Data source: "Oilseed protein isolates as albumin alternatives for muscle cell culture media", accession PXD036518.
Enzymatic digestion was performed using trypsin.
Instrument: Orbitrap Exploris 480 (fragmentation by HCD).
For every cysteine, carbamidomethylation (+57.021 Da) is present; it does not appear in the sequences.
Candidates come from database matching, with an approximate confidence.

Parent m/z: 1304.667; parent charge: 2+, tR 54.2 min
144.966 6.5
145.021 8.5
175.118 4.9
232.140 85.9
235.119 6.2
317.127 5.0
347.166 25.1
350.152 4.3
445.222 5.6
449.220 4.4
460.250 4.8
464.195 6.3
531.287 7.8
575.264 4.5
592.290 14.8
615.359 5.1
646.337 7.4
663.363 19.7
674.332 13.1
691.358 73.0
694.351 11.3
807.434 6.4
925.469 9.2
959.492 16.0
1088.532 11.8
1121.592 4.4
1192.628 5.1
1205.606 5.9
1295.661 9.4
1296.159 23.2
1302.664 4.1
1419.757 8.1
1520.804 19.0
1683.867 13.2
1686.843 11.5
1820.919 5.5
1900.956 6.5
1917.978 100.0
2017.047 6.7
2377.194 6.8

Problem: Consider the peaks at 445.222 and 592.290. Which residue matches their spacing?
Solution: The observed gap, 147.068, agrees with the residue mass of phenylalanine (F), 147.068.

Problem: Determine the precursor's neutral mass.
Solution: Using (m/z − 1.00728) × 2, the mass is 2607.319 Da.

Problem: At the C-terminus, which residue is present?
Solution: R (arginine).

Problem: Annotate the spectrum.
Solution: y1 +R at 175.12; y2 +G at 232.14; y3 +N[+0.9840] at 347.17; y4 +L at 460.25; y5 +A at 531.29; y6 +Y at 694.35; y7 +I at 807.43; y10 +NSI at 1121.59; y11 +A at 1192.63; y13 +LN at 1419.76; y14 +T at 1520.80; y15 +Y at 1683.87; y16 +H at 1820.92; y17 +P at 1917.98; y17 2+ at 959.49; y18 +V at 2017.05; b4 at 445.22; b5 +F at 592.29; b6 +V at 691.36; b8 +PH at 925.47; b9 +Y at 1088.53; b11 +TL at 1302.66; b21 at 2377.19; y17-NH3 at 1900.96; b5-NH3 at 575.26; b6-NH3 at 674.33; a6 at 663.36; parent-H2O 2+ at 1295.66; parent-NH3 2+ at 1296.16; internal PH at 235.12; internal NAM at 317.13; internal AMF at 350.15; internal AMFV at 449.22; internal NAMF at 464.20

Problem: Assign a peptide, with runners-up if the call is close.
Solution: KNAMFVPHYTLNANSIIYALN[+0.9840]GR - 99%